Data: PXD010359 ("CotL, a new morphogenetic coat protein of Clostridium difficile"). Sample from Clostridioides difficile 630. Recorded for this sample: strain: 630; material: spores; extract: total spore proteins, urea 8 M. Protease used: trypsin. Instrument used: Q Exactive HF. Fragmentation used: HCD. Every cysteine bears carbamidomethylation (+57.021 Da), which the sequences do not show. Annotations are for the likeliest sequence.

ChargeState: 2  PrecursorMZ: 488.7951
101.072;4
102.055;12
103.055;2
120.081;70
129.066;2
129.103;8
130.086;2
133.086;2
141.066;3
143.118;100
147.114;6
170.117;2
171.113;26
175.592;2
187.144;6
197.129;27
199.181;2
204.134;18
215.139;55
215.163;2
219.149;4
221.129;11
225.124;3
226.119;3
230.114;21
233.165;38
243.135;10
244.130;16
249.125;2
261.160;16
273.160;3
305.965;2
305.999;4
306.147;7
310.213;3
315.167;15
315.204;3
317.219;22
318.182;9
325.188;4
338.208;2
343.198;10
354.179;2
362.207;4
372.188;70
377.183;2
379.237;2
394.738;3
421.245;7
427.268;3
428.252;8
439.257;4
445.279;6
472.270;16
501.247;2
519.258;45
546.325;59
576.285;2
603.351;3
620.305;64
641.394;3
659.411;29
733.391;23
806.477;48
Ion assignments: y1 +K = 147.114 | y2 +G = 204.134 | y3 +I = 317.219 | y4 +Q = 445.279 | y5 +T = 546.325 | y6 +I = 659.411 | y7 +F = 806.477 | b2 +AV = 171.113 | b3 +F = 318.182 | y1-H2O = 129.103 | y1-NH3 = 130.086 | y4-H2O = 427.268 | y4-NH3 = 428.252 | y6-H2O = 641.394 | y7-H2O++ = 394.738 | a2 = 143.118 | int(IT-CO) = 187.144 | int(IT-H2O) = 197.129 | int(IT) = 215.139 | int(TQ) = 230.114 | int(FI-CO) = 233.165 | int(FI) = 261.160 | int(ITQ-H2O) = 325.188 | int(ITQ) = 343.198 | int(FIT) = 362.207 | immonium Q = 101.072 | immonium F = 120.081
Ranking:
  AVFITQIGK, near certain, 99%
Mods: none
Calculated monoisotopic mass: 975.5753 Da
Error: +0.3 ppm
Intensity explained: 63%
Backbone bonds with an ion: 7 of 8
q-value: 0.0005
Source protein: Aspartate--ammonia ligase (asnA, Q183C9)
Location: 203-211
Measured neutral mass: 975.576 Da
Order not shown by the fragments: A1-V2